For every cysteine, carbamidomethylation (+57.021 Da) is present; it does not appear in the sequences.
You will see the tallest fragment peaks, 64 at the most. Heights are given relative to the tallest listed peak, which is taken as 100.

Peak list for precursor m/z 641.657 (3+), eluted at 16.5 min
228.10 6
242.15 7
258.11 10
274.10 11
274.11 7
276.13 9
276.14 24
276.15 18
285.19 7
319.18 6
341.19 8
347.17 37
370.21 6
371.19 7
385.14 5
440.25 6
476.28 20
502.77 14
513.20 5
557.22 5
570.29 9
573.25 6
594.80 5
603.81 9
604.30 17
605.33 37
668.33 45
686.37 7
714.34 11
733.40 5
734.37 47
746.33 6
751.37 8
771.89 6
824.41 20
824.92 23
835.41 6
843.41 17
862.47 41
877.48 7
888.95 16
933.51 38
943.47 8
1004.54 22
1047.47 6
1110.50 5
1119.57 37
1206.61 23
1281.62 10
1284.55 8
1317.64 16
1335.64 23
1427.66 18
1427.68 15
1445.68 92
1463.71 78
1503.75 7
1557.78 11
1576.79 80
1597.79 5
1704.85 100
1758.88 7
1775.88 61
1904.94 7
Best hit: FAGALQESDAAKEETLSR [0.99]
Modifications: none
Formula: C81H131N23O31
Theoretical neutral mass: 1921.9381 Da
Bonds covered: 14 of 17
Observed mass: 1921.949 Da
Stretches of unproven order: T15-R18
Assignments:
1704.85 y16
1445.68 y13-H2O
1576.79 y14
1463.71 y13
1775.88 y17
734.37 y6
668.33 y12++
862.47 y7
933.51 y8
1119.57 y10
605.33 y5
347.17 b4
276.14 b3
1206.61 y11
824.92 y15++ isotope
1335.64 y12
1004.54 y9
476.28 y4
824.41 y15++
1317.64 y12-H2O
502.77 y9++
274.10 SDA internal
258.11 QE internal
603.81 y11++
371.19 LQE internal
319.18 a4
370.21 GALQ internal
594.80 y11-H2O++

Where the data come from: Proteins were subjected to digestion with trypsin. Instrument: timsTOF Pro.